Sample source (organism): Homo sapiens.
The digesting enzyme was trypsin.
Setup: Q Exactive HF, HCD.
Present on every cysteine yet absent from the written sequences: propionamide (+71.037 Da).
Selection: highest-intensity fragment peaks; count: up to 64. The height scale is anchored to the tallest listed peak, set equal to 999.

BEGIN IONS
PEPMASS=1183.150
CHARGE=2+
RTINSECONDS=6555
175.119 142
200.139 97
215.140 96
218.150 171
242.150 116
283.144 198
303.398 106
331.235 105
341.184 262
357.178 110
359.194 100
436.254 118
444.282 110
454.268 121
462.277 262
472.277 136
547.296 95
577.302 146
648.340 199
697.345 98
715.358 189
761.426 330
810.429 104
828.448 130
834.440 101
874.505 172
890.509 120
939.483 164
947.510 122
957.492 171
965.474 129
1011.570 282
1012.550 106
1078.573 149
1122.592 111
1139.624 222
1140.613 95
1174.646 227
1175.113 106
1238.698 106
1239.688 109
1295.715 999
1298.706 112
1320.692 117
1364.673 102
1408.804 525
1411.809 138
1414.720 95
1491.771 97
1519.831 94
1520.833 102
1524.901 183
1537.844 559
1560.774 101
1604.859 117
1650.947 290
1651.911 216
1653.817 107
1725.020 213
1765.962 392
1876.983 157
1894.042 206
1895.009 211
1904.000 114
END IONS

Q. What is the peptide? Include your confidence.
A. GLSTLQDIEIGVQHILADMIAK (high, 99%)

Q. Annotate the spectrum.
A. y2-H2O = 200.139; internal TL = 215.140; y2 = 218.150; internal LQ = 242.150; y3 = 331.235; b4-H2O = 341.184; internal LQD = 357.178; b4 = 359.194; a5 = 444.282; b5-H2O = 454.268; y4 = 462.277; b5 = 472.277; y5 = 577.302; y6 = 648.340; b7-H2O = 697.345; b7 = 715.358; y7 = 761.426; b8-H2O = 810.429; b8 = 828.448; y8 = 874.505; b9-H2O = 939.483; y17^2 = 947.510; b9 = 957.492; y9 = 1011.570; y10-NH3 = 1122.592; y10 = 1139.624; precursor-NH3^2 = 1174.646; y11 = 1238.698; y12 = 1295.715; y13 = 1408.804; b14 = 1491.771; y14-H2O = 1519.831; y14-NH3 = 1520.833; y14 = 1537.844; b15 = 1604.859; y15 = 1650.947; y16 = 1765.962; y17-NH3 = 1876.983; b18 = 1904.000

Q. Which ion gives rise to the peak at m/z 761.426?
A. That's y7 at m/z 761.426, in other words the last 7 residues (LADMIAK), charge 1+.